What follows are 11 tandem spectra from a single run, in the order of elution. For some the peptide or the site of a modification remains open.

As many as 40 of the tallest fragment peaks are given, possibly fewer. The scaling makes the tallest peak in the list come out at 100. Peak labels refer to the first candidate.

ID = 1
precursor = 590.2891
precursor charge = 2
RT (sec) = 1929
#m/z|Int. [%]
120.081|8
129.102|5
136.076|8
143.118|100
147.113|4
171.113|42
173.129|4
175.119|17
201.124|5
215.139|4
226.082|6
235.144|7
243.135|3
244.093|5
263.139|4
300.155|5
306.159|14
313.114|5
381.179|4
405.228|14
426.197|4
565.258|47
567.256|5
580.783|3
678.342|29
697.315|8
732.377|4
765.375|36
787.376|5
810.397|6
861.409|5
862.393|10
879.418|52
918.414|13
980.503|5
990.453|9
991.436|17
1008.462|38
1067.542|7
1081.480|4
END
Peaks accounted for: 175.119 = y1+ | 306.159 = y2+ | 405.228 = y3+ | 565.258 = y4+ | 678.342 = y5+ | 765.375 = y6+ | 879.418 = y7+ | 1008.462 = y8+ | 171.113 = b2+ | 300.155 = b3+ | 861.409 = y7-H2O+ | 862.393 = y7-NH3+ | 990.453 = y8-H2O+ | 991.436 = y8-NH3+ | 143.118 = a2+ | 580.783 = prec-H2O++ | 173.129 = int(SL-CO) | 201.124 = int(SL) | 215.139 = int(LE-CO) | 226.082 = int(EN-H2O) | 243.135 = int(LE) | 244.093 = int(EN)
Candidates:
* GLENSLC[Carbamidomethyl]VMR picked at isotope +1 (secure)
Calculated mass: 1177.5584 Da
Bond coverage: 8 of 9
Order not shown by the fragments: G1-L2

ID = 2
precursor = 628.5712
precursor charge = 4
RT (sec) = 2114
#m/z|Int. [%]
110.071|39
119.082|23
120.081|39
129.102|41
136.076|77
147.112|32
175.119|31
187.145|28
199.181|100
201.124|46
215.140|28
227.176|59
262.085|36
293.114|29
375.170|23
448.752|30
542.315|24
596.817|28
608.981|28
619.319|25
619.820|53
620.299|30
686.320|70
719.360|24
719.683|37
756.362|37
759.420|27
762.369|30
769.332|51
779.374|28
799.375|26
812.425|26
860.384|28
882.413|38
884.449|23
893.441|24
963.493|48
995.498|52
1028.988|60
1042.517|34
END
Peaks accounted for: 175.119 = y1+ | 448.752 = y8++ | 779.374 = y13++ | 893.441 = y15++ | 1028.988 = y18++ | 686.320 = y18+++ | 719.360 = y19+++ | 762.369 = y20+++ | 227.176 = b2+ | 799.375 = b14-H2O++ | 199.181 = a2+ | 110.071 = imm(H)
Candidates:
* LLEVN[Deamidated]GVDLHEEEHHTAVEALR (favoured)
* LLEVNGVDLHEEEHHTAVEALR picked at isotope +1 (outside chance)
The 1 Da shift has two readings: isotope or deamidation.

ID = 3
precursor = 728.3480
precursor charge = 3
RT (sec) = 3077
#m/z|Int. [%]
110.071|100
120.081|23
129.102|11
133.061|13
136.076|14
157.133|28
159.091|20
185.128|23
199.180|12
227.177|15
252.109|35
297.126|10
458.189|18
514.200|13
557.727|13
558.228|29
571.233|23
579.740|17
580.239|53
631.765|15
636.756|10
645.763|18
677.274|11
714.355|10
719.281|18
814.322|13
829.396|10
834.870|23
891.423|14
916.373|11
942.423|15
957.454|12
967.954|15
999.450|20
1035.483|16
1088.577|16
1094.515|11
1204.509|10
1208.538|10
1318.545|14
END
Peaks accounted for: 714.355 = y6+ | 829.396 = y7+ | 957.454 = y9+ | 1094.515 = y10+ | 1208.538 = y11+ | 834.870 = y15++ | 891.423 = y16++ | 999.450 = y18++ | 185.128 = b2+ | 157.133 = a2+ | 110.071 = imm(H) | 120.081 = imm(F) | 136.076 = imm(Y)
Candidates:
* LADTLEM[Oxidation]IANHGADAFYTGR picked at isotope +1 (probable)
Calculated mass: 2181.0161 Da
Bond coverage: 8 of 19
Order not shown by the fragments: L1-A2, D3-T4, E6-A9, G12-A13, A15-R20

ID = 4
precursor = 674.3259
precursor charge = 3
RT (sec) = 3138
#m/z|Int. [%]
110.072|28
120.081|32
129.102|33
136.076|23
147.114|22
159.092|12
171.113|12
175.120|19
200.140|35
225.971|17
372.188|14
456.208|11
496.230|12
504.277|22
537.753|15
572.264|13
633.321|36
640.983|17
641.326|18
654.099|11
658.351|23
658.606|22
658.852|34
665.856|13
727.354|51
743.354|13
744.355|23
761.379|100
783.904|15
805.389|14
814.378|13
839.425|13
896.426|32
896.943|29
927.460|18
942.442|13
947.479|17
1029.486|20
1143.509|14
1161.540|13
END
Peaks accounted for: 147.114 = y1+ | 761.379 = y7+ | 744.355 = b6+ | 1161.540 = b10+ | 129.102 = y1-H2O+ | 743.354 = y7-H2O+ | 372.188 = y7-H2O++ | 1143.509 = b10-H2O+ | 572.264 = b10-H2O++
Candidates:
* KERNTDQASMPENTAAQK picked at isotope +2 (uncertain)
* GLPDGFRHMNGYGSHTFK (outside chance)
The fragments do not clearly separate these candidates.

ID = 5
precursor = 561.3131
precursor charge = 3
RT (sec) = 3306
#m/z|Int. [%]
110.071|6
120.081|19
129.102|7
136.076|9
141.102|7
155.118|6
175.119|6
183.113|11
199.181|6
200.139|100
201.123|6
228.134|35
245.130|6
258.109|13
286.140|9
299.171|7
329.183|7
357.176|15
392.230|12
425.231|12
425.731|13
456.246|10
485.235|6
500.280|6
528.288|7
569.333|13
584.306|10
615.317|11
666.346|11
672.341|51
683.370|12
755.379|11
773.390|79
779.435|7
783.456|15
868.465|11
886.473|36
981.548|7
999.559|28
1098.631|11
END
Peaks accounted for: 175.119 = y1+ | 528.288 = y6+ | 615.317 = y7+ | 672.341 = y8+ | 773.390 = y9+ | 886.473 = y10+ | 999.559 = y11+ | 500.280 = y11++ | 1098.631 = y12+ | 228.134 = b2+ | 299.171 = b3+ | 485.235 = b5+ | 584.306 = b6+ | 683.370 = b7+ | 755.379 = y9-H2O+ | 868.465 = y10-H2O+ | 981.548 = y11-H2O+ | 666.346 = b7-NH3+ | 779.435 = b8-NH3+ | 200.139 = a2+ | 258.109 = int(AGE) | 286.140 = int(GEV) | 357.176 = int(AGEV)
Candidates:
* NIAGEVVLITGSGS[Dehydrated]GIGR (favoured)
* NIAGEVVLITGS[Dehydrated]GSGIGR (outside chance)
Localization is not certain.

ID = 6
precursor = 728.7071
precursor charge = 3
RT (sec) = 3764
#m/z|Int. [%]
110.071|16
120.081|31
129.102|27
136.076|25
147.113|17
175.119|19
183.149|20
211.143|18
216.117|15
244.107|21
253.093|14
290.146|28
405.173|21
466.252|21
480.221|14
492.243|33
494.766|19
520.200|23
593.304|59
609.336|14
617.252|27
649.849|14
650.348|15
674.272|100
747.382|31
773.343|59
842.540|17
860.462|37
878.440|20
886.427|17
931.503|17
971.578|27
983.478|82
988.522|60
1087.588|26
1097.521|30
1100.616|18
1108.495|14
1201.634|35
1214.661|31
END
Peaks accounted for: 175.119 = y1+ | 290.146 = y2+ | 405.173 = y3+ | 520.200 = y4+ | 617.252 = y5+ | 674.272 = y6+ | 773.343 = y7+ | 886.427 = y8+ | 983.478 = y9+ | 492.243 = y9++ | 1097.521 = y10+ | 253.093 = b2+ | 480.221 = b4+ | 593.304 = b5+ | 747.382 = b7+ | 860.462 = b8+ | 931.503 = b9+ | 466.252 = b9++ | 988.522 = b10+ | 494.766 = b10++ | 1087.588 = b11+ | 1201.634 = b12+ | 649.849 = b13++ | 183.149 = int(LP-CO) | 211.143 = int(LP) | 110.071 = imm(H) | 650.348 = b13++ isotope
Candidates:
* DHINLPGIAGVNPLVGPN[Deamidated]DDR (secure)
Calculated mass: 2183.0971 Da
Error: +1.1 ppm
Bond coverage: 17 of 20
Order not shown by the fragments: D1-H2, I3-N4, P6-G7

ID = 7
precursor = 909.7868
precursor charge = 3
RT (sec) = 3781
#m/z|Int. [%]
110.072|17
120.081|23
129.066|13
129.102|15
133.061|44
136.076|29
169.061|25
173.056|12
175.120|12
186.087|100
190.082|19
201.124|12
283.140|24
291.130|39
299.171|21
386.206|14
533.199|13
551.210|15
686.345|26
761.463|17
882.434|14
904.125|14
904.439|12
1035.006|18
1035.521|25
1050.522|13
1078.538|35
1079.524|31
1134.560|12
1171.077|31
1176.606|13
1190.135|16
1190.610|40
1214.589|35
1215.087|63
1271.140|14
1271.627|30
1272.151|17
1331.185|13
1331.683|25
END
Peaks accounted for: 761.463 = y7+ | 1035.006 = y18++ | 1078.538 = y19++ | 1171.077 = y21++ | 1214.589 = y22++ | 1271.140 = y23++ | 186.087 = b2+ | 299.171 = b3+ | 386.206 = b4+ | 129.102 = y1-H2O+ | 201.124 = y2-NH3+ | 169.061 = b2-NH3+ | 120.081 = imm(F) | 1215.087 = y22++ isotope
Candidates:
* GQLSGQSGEETQLEMDKFPFVSLAK picked at isotope +1 (probable)
Calculated mass: 2725.3269 Da
Bond coverage: 6 of 24
Order not shown by the fragments: G1-Q2, G5-Q6, G8-F18, P19-K25

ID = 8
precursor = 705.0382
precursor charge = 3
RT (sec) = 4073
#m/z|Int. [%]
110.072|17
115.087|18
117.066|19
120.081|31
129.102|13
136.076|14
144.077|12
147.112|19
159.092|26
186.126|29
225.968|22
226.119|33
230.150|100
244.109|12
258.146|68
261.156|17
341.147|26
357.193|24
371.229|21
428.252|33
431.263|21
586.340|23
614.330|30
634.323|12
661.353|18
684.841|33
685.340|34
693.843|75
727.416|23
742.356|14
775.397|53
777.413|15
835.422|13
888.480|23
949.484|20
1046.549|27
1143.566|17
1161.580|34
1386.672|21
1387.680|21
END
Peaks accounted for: 147.112 = y1+ | 261.156 = y3+ | 431.263 = y5+ | 661.353 = y7+ | 775.397 = y8+ | 888.480 = y9+ | 1046.549 = y11+ | 1161.580 = y12+ | 693.843 = y14++ | 258.146 = b2+ | 371.229 = b3+ | 428.252 = b4+ | 614.330 = b5+ | 727.416 = b6+ | 129.102 = y1-H2O+ | 186.126 = y2-H2O+ | 1143.566 = y12-H2O+ | 684.841 = y14-H2O++ | 685.340 = y14-NH3++ | 117.066 = a1+ | 230.150 = a2+ | 586.340 = a5+ | 226.119 = int(PQ) | 244.109 = int(GW) | 341.147 = int(PQD) | 357.193 = int(IGW) | 159.092 = imm(W)
Candidates:
* [Carbamidomethyl]-SIIGWLPQDGTINTEGLGGK (favoured)

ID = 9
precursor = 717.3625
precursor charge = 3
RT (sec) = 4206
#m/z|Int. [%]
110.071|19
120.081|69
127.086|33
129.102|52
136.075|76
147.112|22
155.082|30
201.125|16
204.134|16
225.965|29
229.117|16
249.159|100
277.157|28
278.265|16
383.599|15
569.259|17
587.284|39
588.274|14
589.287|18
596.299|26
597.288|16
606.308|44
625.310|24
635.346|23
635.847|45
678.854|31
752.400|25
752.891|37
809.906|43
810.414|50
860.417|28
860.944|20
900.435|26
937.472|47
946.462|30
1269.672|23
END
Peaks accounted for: 147.112 = y1+ | 946.462 = y8+ | 1269.672 = y11+ | 635.346 = y11++ | 678.854 = y12++ | 752.400 = y13++ | 809.906 = y14++ | 860.417 = y15++ | 606.308 = y16+++ | 937.472 = y17++ | 277.157 = b2+ | 129.102 = y1-H2O+ | 201.125 = y2-NH3+ | 900.435 = y16-NH3++ | 249.159 = a2+ | 127.086 = int(GP-CO) | 155.082 = int(GP) | 110.071 = imm(H) | 120.081 = imm(F) | 136.075 = imm(Y) | 810.414 = y14++ isotope
Candidates:
* LYGPTN[Deamidated]FSPIINHVAC[Carbamidomethyl]FAK (probable)
Calculated mass: 2149.0666 Da
Error: -0.5 ppm
Bond coverage: 9 of 18
Order not shown by the fragments: L1-Y2, P9-I11, N12-A18

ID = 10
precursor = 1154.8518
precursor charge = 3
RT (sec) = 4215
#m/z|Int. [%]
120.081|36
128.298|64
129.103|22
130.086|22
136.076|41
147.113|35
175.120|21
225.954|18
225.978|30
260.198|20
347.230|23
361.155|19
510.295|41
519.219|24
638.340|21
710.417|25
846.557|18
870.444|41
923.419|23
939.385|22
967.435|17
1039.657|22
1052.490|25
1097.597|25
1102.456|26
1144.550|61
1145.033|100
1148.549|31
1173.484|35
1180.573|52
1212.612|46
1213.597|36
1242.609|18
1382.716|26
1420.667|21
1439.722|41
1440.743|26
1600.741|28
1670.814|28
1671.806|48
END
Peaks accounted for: 147.113 = y1+ | 260.198 = y2+ | 347.230 = y3+ | 510.295 = y4+ | 710.417 = y6+ | 870.444 = y7+ | 1097.597 = y9+ | 1212.612 = y10+ | 1382.716 = y12+ | 1439.722 = y13+ | 1670.814 = y15+ | 1052.490 = y19++ | 1144.550 = y21++ | 361.155 = b3+ | 939.385 = b8+ | 1102.456 = b9+ | 1173.484 = b10+ | 129.103 = y1-H2O+ | 130.086 = y1-NH3+ | 136.076 = imm(Y) | 1671.806 = y15+ isotope
Candidates:
* SSWVM[Oxidation]TC[Carbamidomethyl]AYAPSGNYVAC[Carbamidomethyl]GGLDNIC[Carbamidomethyl]SIYSLK picked at isotope +2 (probable)
Calculated mass: 3459.5244 Da
Bond coverage: 16 of 30
Order not shown by the fragments: S1-W3, V4-A8, P11-S12, G13-V16, A17-C18, G20-L21, N23-I24, S26-I27

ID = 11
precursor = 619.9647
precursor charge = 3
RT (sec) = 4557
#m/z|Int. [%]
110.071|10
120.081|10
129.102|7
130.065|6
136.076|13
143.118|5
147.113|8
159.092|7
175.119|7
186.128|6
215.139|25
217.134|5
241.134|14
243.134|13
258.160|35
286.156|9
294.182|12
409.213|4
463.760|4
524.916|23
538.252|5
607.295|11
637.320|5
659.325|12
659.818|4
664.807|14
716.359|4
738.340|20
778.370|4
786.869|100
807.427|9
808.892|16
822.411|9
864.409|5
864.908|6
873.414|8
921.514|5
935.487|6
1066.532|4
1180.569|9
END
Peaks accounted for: 175.119 = y1+ | 463.760 = y7++ | 607.295 = y10++ | 664.807 = y11++ | 738.340 = y12++ | 786.869 = y13++ | 524.916 = y13+++ | 286.156 = b2+ | 258.160 = a2+ | 120.081 = imm(F) | 159.092 = imm(W)
Candidates:
* WVPFDGDDIQLEFVR with a sodium ion in place of a proton (+21.982 Da) (unlocalised) (uncertain)

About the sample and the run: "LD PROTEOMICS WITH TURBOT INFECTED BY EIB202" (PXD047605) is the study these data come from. In terms of species, the sample is from Scophthalmus maximus. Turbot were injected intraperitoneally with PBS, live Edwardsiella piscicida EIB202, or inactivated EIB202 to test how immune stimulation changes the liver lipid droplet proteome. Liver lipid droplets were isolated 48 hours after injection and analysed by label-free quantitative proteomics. Conditions of this sample: material: liver lipid droplets; time: 48 hours post-injection; treatment: PBS injection (control). Digestion was done with trypsin. The instrument in this experiment was Q Exactive HF; ions were fragmented by HCD.